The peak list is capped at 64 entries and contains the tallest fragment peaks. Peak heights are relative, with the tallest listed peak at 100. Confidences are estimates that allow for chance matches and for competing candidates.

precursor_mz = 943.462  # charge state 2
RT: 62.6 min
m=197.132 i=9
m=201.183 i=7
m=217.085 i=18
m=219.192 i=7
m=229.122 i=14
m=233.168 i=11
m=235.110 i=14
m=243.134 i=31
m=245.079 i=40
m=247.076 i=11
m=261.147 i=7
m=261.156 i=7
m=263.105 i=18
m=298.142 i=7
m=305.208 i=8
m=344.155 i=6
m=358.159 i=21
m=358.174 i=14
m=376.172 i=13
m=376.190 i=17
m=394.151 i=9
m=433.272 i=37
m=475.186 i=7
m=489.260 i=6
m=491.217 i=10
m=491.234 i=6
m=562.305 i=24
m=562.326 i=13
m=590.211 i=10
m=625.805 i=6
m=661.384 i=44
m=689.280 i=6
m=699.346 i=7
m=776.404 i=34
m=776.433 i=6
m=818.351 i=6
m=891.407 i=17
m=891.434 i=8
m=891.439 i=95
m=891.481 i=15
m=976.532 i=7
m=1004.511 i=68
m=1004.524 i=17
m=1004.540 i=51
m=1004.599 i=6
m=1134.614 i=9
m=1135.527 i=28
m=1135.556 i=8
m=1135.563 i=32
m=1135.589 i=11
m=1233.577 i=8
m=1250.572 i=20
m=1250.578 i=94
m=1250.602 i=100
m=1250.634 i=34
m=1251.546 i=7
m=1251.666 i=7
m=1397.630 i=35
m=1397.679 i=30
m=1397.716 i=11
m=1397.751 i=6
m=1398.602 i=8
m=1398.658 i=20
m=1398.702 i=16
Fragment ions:
261.147 → y2 +EI
376.172 → y3 +D
489.260 → y4 +I
433.272 → b1 +(+304.21)-Q
562.305 → b2 +E
661.384 → b3 +V
776.404 → b4 +D
891.434 → b5 +D
1004.524 → b6 +L
1135.563 → b7 +M
1250.578 → b8 +D
1397.679 → b9 +F
243.134 → y2-H2O
358.159 → y3-H2O
1233.577 → b8-NH3
976.532 → a6
376.190 → internal-DFI
475.186 → internal-DDLM
491.217 → internal-DFID
Proposed peptides:
* (+304.21)-QEVDDLMDFIDEI [99%]
Modifications: an iTRAQ 8-plex tag on the N-terminus
Calculated mass: 1884.8970 Da
Intensity explained: 35%
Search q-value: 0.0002
Residues whose order the peaks leave open: E12-I13

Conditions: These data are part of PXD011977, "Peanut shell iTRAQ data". Organism: Arachis hypogaea. Experimental condition: run type: fraction series; material: shell; extract: high-pH reversed-phase peptide fraction; itraq channels: mixed treatment conditions. The proteins were cleaved with trypsin. Tandem mass spectra were obtained on TripleTOF 5600.